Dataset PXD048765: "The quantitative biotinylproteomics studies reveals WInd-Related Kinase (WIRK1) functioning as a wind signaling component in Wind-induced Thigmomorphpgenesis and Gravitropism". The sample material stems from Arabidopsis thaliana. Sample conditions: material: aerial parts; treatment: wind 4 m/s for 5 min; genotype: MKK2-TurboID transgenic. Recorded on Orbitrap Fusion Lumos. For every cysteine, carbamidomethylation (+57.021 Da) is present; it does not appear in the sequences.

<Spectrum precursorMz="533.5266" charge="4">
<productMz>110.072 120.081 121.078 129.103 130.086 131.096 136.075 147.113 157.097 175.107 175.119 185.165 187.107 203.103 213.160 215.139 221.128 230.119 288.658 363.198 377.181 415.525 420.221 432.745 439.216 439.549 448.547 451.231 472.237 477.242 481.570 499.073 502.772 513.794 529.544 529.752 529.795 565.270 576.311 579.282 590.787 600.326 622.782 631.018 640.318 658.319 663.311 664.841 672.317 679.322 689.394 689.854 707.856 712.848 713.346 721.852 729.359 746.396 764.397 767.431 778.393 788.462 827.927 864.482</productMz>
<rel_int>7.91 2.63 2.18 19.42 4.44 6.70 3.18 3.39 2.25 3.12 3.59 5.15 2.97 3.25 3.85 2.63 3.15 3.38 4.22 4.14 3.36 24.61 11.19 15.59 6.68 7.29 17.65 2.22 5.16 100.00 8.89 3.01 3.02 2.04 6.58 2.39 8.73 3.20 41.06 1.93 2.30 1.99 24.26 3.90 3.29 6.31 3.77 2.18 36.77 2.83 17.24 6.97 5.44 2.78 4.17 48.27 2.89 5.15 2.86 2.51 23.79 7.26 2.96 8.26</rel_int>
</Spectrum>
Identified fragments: none made
Matches: no peptide assigned
Observed mass: 2130.077 Da